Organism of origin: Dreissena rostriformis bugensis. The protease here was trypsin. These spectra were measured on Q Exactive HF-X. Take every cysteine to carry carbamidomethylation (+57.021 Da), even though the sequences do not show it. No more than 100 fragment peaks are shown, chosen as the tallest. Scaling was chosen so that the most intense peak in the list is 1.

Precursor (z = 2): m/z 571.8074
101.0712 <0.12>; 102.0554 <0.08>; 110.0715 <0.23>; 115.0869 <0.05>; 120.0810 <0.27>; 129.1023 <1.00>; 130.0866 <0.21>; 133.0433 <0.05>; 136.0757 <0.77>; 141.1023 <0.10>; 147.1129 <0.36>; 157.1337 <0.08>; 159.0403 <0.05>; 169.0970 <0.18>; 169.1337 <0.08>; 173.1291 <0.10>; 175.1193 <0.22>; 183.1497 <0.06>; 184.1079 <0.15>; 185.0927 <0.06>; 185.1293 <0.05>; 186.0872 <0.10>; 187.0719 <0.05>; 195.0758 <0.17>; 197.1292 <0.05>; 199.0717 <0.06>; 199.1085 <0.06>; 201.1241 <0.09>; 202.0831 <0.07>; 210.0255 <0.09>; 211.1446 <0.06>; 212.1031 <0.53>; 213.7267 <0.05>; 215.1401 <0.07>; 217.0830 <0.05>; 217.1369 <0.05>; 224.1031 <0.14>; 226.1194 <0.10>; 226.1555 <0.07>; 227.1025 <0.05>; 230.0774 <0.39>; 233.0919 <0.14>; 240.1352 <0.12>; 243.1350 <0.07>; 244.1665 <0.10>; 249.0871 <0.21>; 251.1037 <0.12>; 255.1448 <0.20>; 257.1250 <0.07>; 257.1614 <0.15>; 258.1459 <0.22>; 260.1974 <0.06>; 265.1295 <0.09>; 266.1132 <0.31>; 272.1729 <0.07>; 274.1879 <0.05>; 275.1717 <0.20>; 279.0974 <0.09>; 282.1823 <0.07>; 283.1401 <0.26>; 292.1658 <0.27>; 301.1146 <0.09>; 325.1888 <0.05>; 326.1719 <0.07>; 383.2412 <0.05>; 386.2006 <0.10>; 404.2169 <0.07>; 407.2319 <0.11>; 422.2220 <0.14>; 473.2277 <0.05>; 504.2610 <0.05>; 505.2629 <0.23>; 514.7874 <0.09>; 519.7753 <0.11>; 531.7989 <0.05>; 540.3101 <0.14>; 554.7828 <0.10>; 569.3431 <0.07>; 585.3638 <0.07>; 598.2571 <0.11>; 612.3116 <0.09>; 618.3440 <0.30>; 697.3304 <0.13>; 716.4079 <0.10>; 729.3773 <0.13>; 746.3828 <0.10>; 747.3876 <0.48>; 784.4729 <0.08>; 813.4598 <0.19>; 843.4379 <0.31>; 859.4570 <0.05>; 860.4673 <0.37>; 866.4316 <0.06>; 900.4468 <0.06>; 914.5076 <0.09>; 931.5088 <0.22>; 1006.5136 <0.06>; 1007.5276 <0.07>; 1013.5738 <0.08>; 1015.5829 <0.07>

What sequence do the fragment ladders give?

With m/z 571.8074 and charge 2+, the precursor has a neutral mass of 1141.600 Da.

y ions: C-terminus first, starting mass water plus a proton (19.018):
y1 147.1129: +128.0951 = K
y2 275.1717: +128.0588 = Q
y3 404.2169: +129.0452 = E
y4 505.2629: +101.0460 = T
y5 618.3440: +113.0811 = L/I
y6 747.3876: +129.0436 = E
y7 860.4673: +113.0797 = L/I
y8 931.5088: +71.0415 = A
From the last y ion up to MH+: 211.10 = perhaps N + P (order unknown)

Reading the b ions from the N-terminus, with a proton (1.007) as the start:
b2 212.1031: +211.0958 = perhaps N + P (order unknown)
b3 283.1401: +71.0370 = A

That gives (211.0958 Da)ALELTEQK; these steps do not settle the rest. L is written for L/I.

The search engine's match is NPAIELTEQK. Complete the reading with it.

- NP: calculated 211.096, observed 211.0958
Peptide mass: 1141.598 Da (calculated).

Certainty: 0.99
Annotation: 101.0712: Imm-Q | 102.0554: Imm-E | 129.1023: y1-18 | 130.0866: y1-17 | 147.1129: y1 | 184.1079: a2 | 195.0758: b2-17 | 212.1031: b2 | 255.1448: a3 | 257.1614: y2-18 | 258.1459: y2-17 | 265.1295: b3-18 | 266.1132: b3-17 | 275.1717: y2 | 282.1823: PAI internal | 283.1401: b3 | 386.2006: y3-18 | 404.2169: y3 | 422.2220: y7-17^2 | 473.2277: ELTE internal | 505.2629: y4 | 514.7874: y9^2 | 618.3440: y5 | 729.3773: y6-18 | 747.3876: y6 | 843.4379: y7-17 | 860.4673: y7 | 931.5088: y8